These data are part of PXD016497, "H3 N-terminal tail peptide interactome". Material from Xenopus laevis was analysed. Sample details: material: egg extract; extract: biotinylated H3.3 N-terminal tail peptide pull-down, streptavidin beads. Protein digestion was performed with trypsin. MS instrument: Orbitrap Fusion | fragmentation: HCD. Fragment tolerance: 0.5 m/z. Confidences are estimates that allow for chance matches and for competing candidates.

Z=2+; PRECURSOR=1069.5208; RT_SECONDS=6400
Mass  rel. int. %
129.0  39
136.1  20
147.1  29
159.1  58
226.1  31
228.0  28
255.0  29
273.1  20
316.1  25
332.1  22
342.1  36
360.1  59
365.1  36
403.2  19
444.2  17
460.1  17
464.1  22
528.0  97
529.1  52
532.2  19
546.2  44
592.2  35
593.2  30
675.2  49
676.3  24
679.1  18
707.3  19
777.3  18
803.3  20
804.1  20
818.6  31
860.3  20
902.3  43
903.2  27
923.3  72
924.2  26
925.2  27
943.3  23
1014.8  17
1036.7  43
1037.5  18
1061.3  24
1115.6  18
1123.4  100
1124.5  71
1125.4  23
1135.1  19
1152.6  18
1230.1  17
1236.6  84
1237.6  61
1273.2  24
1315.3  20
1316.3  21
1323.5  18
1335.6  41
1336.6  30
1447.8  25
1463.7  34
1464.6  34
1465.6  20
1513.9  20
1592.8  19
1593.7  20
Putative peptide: (+42.01)-TESWEQVLSISEDKVSMK 99%
Modifications: acetylation on the N-terminus
Monoisotopic mass: 2137.0249 Da
Explained intensity: 67%
Backbone bonds with an ion: 14 of 17
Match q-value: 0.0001
Organism: Xenopus laevis
Order not shown by the fragments: T1-E2, S11-E12, S16-M17
Explained peaks:
129.0  y_1-H2O
147.1  y_1
159.1  imm. W
255.0  b_2-H2O
273.1  b_2
332.1  a_3
342.1  b_3-H2O
360.1  b_3
365.1  y_3
464.1  y_4
528.0  b_4-H2O
546.2  b_4
592.2  y_5
675.2  b_5
676.3  b_5 13C
707.3  y_6
803.3  b_6
902.3  b_7
903.2  b_7 13C
923.3  y_8
924.2  y_8 13C
1036.7  y_9
1037.5  y_9 13C
1061.3  p-NH3²⁺
1123.4  y_10
1124.5  y_10 13C
1236.6  y_11
1237.6  y_11 13C
1335.6  y_12
1336.6  y_12 13C
1463.7  y_13
1464.6  y_13 13C
1592.8  y_14
1593.7  y_14 13C